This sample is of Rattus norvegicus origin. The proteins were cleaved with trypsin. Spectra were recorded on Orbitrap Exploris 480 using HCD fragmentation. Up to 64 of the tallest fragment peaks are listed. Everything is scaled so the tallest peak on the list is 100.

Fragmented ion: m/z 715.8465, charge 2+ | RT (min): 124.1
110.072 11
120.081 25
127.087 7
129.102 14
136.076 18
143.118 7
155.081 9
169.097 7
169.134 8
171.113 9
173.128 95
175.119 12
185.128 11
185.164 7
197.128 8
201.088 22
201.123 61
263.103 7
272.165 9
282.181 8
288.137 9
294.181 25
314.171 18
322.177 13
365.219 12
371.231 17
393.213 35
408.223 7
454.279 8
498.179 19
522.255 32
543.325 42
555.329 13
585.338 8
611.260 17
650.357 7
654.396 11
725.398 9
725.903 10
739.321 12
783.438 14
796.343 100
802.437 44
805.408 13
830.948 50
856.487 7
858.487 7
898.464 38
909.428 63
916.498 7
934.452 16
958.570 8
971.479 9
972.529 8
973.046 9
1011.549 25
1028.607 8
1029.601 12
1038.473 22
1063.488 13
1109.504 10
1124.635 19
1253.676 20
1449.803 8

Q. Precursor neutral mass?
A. 1429.678 Da, obtained as 2 × (m/z − 1.00728).

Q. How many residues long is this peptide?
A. Residues: 13.

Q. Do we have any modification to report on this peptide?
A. Yes. On the peptide: cyclisation to pyroglutamate on the N-terminus and methylthio (MMTS) blocking on C10.

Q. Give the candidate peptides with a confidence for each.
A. {"[Gln->pyro-Glu]-QPIAEIGQIC[Methylthio]SSR": "99%"}

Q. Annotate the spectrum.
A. 175.12 y1+ | 282.18 PIA internal | 294.18 a3+ | 314.17 IAE internal | 322.18 b3+ | 365.22 a4+ | 393.21 b4+ | 498.18 y4+ | 522.26 b5+ | 611.26 y5+ | 739.32 y6+ | 796.34 y7+ | 909.43 y8+ | 1038.47 y9+ | 1109.50 y10+

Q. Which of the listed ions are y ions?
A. y1, y4, y5, y6, y7, y8, y9 and y10.